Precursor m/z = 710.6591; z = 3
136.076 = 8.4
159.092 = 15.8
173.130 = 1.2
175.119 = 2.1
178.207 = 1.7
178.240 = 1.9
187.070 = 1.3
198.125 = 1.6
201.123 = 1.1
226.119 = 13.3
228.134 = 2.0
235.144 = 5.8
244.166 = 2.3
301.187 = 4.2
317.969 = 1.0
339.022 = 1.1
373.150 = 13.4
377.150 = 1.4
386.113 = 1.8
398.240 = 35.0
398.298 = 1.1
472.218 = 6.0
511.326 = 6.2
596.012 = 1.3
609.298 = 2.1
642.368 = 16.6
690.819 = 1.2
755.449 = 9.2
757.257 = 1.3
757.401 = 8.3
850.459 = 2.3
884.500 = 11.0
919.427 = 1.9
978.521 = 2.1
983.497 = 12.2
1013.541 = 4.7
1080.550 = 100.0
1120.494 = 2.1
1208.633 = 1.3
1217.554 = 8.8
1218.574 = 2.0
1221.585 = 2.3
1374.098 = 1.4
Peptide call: ADWVQNC[+57.0215]DQEEIMLPGPK (0.99)
Monoisotopic mass: 2128.9558 Da | Bonds covered: 11 of 17 | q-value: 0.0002 | Organism: Trichoplusia ni | Precursor neutral mass: 2128.955 Da | Stretches of unproven order: A1-D2, Q5-Q9, P17-K18
Assigned peaks:
| m/z | ion |
|---|---|
| 244.166 | y2+ |
| 301.187 | y3+ |
| 398.240 | y4+ |
| 511.326 | y5+ |
| 642.368 | y6+ |
| 755.449 | y7+ |
| 884.500 | y8+ |
| 1013.541 | y9+ |
| 187.070 | b2+ |
| 373.150 | b3+ |
| 472.218 | b4+ |
| 159.092 | immonium W |

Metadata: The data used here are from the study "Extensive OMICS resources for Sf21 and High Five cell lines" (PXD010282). The study covers Spodoptera frugiperda and Trichoplusia ni. Recorded for this sample: strain: High Five; material: cells; extract: tryptic peptides, high pH reversed-phase prefractionated; method: MaxQuant Andromeda peak list, HCD FTMS. The enzyme used for digestion was trypsin. Charge deconvolution was applied to those fragments whose charge was readable.